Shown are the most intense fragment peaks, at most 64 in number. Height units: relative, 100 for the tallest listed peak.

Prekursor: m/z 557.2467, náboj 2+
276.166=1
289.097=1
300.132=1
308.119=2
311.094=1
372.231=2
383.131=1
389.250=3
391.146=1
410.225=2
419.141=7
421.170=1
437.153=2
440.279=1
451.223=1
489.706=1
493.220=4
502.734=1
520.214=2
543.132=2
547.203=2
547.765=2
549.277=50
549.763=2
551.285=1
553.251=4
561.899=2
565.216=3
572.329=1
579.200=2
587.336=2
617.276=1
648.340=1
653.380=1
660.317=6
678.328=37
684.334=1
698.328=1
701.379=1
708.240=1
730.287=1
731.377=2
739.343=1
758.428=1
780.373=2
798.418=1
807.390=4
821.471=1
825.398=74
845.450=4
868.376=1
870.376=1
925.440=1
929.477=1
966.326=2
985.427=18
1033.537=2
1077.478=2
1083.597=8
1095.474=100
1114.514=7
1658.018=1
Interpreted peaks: 825.398 [y6], 549.277 [y4], 678.328 [y5], 985.427 [y7], 419.141 [b3-NH3], 660.317 [y5-H2O], 807.390 [y6-H2O], 493.220 [y7^2], 389.250 [y3], 565.216 [b4], 437.153 [C[Carbamidomethyl]FE internal], 547.203 [b4-H2O], 372.231 [y3-NH3], 289.097 [b2], 276.166 [y2]
Shortlist:
1. QC[Carbamidomethyl]FEC[Carbamidomethyl]ITR (prob. 0.99)
Calculated monoisotopic mass: 1112.4743 Da
Mass error: +4.1 ppm
Cleavages seen: 6 of 7
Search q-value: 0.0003
Observed mass: 1112.479 Da
Stretches of unproven order: T7-R8

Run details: Sample species: Phytophthora nicotianae. Digested with trypsin. Measured on timsTOF Pro.